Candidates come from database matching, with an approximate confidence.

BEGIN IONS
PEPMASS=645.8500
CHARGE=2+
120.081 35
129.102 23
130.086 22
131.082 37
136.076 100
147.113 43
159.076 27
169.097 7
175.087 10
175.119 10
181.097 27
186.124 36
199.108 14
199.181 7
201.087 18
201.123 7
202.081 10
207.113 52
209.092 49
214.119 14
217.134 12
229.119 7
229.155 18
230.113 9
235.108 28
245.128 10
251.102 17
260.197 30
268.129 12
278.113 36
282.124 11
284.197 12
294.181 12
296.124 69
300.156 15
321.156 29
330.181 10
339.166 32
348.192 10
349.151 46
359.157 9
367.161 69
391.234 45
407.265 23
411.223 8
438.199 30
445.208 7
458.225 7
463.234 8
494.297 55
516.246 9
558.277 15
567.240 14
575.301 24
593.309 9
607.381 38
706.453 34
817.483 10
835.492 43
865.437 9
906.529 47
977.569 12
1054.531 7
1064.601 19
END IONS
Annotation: {"147.113": "y1+", "260.197": "y2+", "407.265": "y3+", "494.297": "y4+", "607.381": "y5+", "706.453": "y6+", "835.492": "y7+", "906.529": "y8+", "977.569": "y9+", "1064.601": "y10+", "129.102": "y1-H2O+", "130.086": "y1-NH3+", "817.483": "y7-H2O+", "209.092": "b2-H2O+", "296.124": "b3-H2O+", "367.161": "b4-H2O+", "438.199": "b5-H2O+", "567.240": "b6-H2O+", "199.108": "a2+", "131.082": "internal SA-CO", "159.076": "internal SA", "201.087": "internal AE", "201.123": "internal IS", "207.113": "internal SF-CO", "229.119": "internal EV", "230.113": "internal SAA", "235.108": "internal SF", "300.156": "internal AEV", "330.181": "internal ISF-H2O", "348.192": "internal ISF", "359.157": "internal SAAE", "120.081": "immonium F"}
Call: EPSAAEVISFLK
Certainty: 99%
Also possible: none found
PTMs: none
Chemical formula: C59H95N13O19
Calculated monoisotopic mass: 1289.6867 Da
Mass error: -1.0 ppm
Explained intensity: 60%
Cleavages seen: 10 of 11
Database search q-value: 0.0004
Neutral mass: 1289.685 Da

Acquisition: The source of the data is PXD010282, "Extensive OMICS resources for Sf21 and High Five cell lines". Species listed for the study: Spodoptera frugiperda and Trichoplusia ni. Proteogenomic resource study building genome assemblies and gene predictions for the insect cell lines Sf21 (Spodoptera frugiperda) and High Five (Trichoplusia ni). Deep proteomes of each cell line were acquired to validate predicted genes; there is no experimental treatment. Experimental condition: strain: Sf21; material: cells; extract: tryptic peptides, high pH reversed-phase prefractionated; method: MaxQuant Andromeda peak list, HCD FTMS. The enzyme used for digestion was trypsin. Processing: isotope clusters collapsed and converted to charge 1; other peaks left as measured.